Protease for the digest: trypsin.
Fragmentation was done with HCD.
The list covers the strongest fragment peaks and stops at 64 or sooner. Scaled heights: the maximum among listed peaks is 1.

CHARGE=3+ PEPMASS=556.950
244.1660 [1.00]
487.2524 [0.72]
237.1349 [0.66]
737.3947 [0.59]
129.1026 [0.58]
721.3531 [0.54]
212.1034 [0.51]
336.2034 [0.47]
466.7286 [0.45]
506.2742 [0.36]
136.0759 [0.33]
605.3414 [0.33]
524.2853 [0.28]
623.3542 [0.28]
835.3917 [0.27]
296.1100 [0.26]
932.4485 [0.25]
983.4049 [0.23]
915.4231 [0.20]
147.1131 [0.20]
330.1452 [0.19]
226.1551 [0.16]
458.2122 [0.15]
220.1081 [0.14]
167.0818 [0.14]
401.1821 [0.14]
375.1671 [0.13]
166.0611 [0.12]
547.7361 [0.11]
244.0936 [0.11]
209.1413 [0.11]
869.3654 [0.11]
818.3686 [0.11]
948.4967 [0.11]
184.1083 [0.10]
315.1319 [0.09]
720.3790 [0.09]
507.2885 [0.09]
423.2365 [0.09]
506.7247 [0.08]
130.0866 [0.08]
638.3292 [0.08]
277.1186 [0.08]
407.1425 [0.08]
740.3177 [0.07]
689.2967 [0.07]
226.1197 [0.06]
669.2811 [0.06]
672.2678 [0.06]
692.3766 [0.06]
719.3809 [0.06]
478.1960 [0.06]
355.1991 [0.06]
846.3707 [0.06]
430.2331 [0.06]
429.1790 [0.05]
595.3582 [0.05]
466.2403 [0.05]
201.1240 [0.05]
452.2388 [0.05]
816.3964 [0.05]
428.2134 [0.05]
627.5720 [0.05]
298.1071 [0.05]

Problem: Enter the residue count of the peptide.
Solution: Residue count: 16.

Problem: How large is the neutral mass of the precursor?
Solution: The m/z less the proton mass (1.00728), all multiplied by 3, is 1667.828 Da.

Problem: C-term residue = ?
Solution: Lysine [K].

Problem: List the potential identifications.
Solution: VHVSTVNPNYAGGEPK
How sure: 0.99

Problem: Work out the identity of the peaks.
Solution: y1-18 (129.1026), y1-17 (130.0866), imm. Y (136.0759), y1 (147.1131), int. NP-28 (184.1083), int. TV (201.1240), a2 (209.1413), int. NP (212.1034), y2-18 (226.1551), b2 (237.1349), int. GGE (244.0936), y2 (244.1660), int. AGGE (315.1319), b3 (336.2034), y3-18 (355.1991), int. PNY (375.1671), b4 (423.2365), y4 (430.2331), y9-17^2 (458.2122), b9-17^2 (466.2403), y9^2 (466.7286), y5 (487.2524), b5-18 (506.2742), b5 (524.2853), a6 (595.3582), b6-18 (605.3414), b6 (623.3542), b7-18 (719.3809), y7 (721.3531), b7 (737.3947), y8-17 (818.3686), y8 (835.3917), y9-17 (915.4231), y9 (932.4485), b9 (948.4967)